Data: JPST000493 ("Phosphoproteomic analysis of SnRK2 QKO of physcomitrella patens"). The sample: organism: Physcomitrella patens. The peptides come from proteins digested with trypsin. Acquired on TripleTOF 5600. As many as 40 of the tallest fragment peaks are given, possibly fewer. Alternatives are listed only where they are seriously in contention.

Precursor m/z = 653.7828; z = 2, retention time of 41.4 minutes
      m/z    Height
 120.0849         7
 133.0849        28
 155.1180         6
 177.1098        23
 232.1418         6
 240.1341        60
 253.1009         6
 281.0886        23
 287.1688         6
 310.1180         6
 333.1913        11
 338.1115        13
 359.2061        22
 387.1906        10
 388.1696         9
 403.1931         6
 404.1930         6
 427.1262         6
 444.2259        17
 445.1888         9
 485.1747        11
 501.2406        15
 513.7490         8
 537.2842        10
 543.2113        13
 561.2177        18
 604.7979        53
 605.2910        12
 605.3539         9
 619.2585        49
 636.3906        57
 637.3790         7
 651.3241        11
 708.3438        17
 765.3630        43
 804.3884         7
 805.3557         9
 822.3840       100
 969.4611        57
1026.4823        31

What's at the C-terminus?
Arginine [R].

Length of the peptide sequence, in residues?
13 residues in total.

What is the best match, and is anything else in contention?
S(ph)LGFGGGNGFTGR
Estimated confidence: very high
Competing matches: n/a

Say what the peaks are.
232.1418 → y_2
333.1913 → y_3
537.2842 → y_5
651.3241 → y_6
708.3438 → y_7
765.3630 → y_8
822.3840 → y_9
969.4611 → y_10
1026.4823 → y_11
513.7490 → y_11++
281.0886 → b_2
338.1115 → b_3
485.1747 → b_4
804.3884 → y_9-H2O
805.3557 → y_9-NH3
240.1341 → b_3-H3PO4
444.2259 → b_5-H3PO4
501.2406 → b_6-H3PO4
310.1180 → a_3
604.7979 → p-H3PO4++